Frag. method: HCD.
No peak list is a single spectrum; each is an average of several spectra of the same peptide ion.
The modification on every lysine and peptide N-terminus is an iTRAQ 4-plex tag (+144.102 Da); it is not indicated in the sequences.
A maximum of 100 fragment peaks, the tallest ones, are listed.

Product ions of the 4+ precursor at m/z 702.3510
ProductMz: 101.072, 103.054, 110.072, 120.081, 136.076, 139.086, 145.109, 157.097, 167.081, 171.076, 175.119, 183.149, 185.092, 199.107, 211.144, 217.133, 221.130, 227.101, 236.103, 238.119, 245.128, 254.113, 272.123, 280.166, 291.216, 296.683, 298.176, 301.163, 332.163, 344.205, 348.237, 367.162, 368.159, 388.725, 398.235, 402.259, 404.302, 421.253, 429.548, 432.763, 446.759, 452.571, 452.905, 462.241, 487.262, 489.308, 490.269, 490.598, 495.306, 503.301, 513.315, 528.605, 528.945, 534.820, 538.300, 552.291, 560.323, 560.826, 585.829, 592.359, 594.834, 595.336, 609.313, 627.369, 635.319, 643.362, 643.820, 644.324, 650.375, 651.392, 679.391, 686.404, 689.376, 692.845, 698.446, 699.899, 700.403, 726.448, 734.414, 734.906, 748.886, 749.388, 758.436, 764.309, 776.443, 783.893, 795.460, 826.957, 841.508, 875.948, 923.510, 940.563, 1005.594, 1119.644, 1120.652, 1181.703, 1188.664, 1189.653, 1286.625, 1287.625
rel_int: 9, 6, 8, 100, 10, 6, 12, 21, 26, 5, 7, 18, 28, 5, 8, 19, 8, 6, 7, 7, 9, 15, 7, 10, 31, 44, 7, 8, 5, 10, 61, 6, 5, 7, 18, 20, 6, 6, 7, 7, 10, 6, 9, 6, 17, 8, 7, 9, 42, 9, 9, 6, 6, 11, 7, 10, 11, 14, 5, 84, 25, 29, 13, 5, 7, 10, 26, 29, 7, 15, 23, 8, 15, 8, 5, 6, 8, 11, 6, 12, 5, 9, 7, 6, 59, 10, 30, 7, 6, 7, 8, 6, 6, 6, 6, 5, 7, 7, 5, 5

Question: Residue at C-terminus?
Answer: K (lysine).

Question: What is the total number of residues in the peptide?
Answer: 23 residues.

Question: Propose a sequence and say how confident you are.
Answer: TRPGAVS[Phospho]PLNS[Phospho]PLSTTFPSPFGK
Assignment confidence: 99%

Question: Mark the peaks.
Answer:
mz,ion
120.081,Imm-F
145.109,intact tag
157.097,internal PS-CO
167.081,internal PS-H2O
183.149,internal PL-CO
185.092,internal PS
211.144,internal PL
217.133,internal FP-CO
245.128,internal FP
280.166,internal PLS-H2O
291.216,y1
296.683,y4^2
298.176,internal PLS
332.163,internal FPS
348.237,y2
388.725,y6^2
398.235,b7-H3PO4^2
402.259,b2
446.759,b8-H3PO4^2
495.306,y3
503.301,b9-H3PO4^2
552.291,b9^2
560.323,b10-H3PO4^2
560.826,b10-H3PO4^2 isotope
592.359,y4
609.313,b10^2
627.369,b5
643.820,b11-H3PO4^2
644.324,b11-H3PO4^2 isotope
679.391,y5
748.886,b13-H3PO4^2
758.436,y6-H2O
776.443,y6
795.460,b7-H3PO4
923.510,y7
1005.594,b9-H3PO4
1119.644,b10-H3PO4
1120.652,b10-H3PO4 isotope

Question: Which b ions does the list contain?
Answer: b2, b5, b9 and b10.

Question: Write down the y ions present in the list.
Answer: y1, y2, y3, y4, y5, y6 and y7.

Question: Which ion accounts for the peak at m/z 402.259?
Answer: The signal at m/z 402.259 is annotated b2: the first 2 residues (TR), charge 1+.